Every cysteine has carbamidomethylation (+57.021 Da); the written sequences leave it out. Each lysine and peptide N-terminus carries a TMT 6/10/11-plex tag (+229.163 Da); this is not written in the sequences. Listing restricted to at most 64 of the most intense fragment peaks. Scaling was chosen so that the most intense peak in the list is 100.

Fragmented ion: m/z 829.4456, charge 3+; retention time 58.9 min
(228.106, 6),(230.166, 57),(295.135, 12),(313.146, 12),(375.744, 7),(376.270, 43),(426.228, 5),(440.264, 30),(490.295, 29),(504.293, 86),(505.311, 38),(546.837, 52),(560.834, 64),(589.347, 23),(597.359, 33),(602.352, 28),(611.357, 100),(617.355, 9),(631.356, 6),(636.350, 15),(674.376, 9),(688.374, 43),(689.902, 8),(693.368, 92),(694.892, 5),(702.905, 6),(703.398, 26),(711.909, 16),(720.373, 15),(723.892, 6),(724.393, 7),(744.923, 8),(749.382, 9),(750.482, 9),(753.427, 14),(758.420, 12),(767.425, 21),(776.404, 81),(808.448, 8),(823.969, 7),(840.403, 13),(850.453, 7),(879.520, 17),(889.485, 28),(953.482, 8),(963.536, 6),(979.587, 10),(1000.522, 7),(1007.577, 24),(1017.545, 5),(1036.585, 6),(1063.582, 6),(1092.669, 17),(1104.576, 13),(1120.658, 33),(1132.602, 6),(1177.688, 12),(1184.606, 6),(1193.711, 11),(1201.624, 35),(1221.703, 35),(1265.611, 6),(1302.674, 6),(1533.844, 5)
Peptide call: YKEQLTPSQLM[+15.9949]GMEK
Confidence in the match: 99%
Lower-ranked matches: -
Modifications: oxidation on M11; Molecular formula: C101[13C]12H187N22[15N]3O32S2; Cleavages seen: 12 of 14; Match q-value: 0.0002; Protein's organism: Mus musculus; Neutral mass: 2485.315 Da; Residues whose order the peaks leave open: Y1-K2, P7-S8
Peak labels:
| m/z | ion |
|---|---|
| 611.357 | b6++ |
| 693.368 | y4 |
| 504.293 | b4++ |
| 776.404 | y5-CH4SO |
| 560.834 | b5++ |
| 230.166 | intact tag |
| 376.270 | y1 |
| 505.311 | y2 |
| 1201.624 | y9-CH4SO |
| 1221.703 | b6 |
| 1120.658 | b5 |
| 440.264 | b3++ |
| 602.352 | b6-H2O++ |
| 889.485 | y6-CH4SO |
| 703.398 | b8++ |
| 1007.577 | b4 |
| 767.425 | b9++ |
| 879.520 | b3 |
| 1092.669 | a5 |
| 636.350 | y3 |
| 840.403 | y5 |
| 1104.576 | y8-CH4SO |
| 758.420 | b9-H2O++ |
| 313.146 | int(PSQ) |
| 295.135 | int(PSQ-H2O) |
| 1193.711 | a6 |
| 979.587 | a4 |
| 750.482 | b2 |
| 953.482 | y6 |
| 375.744 | b2++ |
| 823.969 | b10++ |
| 1302.674 | y10-CH4SO |
| 426.228 | int(PSQL) |
| 1017.545 | y7-CH4SO |
| 1533.844 | b9 |

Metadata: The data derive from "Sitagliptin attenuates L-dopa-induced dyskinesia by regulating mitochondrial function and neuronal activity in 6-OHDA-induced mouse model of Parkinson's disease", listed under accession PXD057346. Material from Mus musculus was analysed. The sample: run type: fraction series; material: striatum; mixed conditions: vehicle + L-dopa and sitagliptin + L-dopa; fraction: fraction 09. The protease here was trypsin. Spectra were recorded on Orbitrap Exploris 240 using HCD fragmentation.